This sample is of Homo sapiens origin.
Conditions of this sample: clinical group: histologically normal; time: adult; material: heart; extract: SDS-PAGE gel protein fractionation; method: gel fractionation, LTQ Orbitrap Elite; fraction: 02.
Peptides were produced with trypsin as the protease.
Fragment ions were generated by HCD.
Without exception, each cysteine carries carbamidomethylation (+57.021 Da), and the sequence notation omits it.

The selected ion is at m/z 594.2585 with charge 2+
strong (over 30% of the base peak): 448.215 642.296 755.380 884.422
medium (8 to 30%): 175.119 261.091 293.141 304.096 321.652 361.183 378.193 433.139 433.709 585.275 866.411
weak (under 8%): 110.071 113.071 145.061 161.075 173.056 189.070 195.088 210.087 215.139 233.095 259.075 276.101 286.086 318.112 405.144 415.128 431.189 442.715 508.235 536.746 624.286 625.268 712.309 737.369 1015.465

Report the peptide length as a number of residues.
It has 11 residues.

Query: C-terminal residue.
R (arginine).

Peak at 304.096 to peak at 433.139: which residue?
Between the peaks lies a gap of 129.043, matching glutamate (E), for which the residue mass is 129.043.

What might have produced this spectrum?
1) DGMELGHSGER - 0.99

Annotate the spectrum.
110.071	H immonium
145.061	a2
161.075	internal-GM-28
173.056	b2
175.119	y1
189.070	internal-GM
195.088	internal-GH
233.095	internal-ME-28
261.091	internal-ME
276.101	a3
286.086	b3-18
293.141	y5(2+)
304.096	b3
318.112	internal-GME
321.652	y6(2+)
361.183	y3
378.193	y7(2+)
405.144	a4
415.128	b4-18
431.189	y4-17
433.139	b4
433.709	y8-18(2+)
442.715	y8(2+)
448.215	y4
508.235	y9(2+)
536.746	y10(2+)
585.275	y5
624.286	y6-18
625.268	y6-17
642.296	y6
737.369	y7-18
755.380	y7
866.411	y8-18
884.422	y8
1015.465	y9

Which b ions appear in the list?
b2, b3 and b4.

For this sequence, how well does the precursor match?
The computed m/z is 594.2591; the error is therefore -1.0 ppm.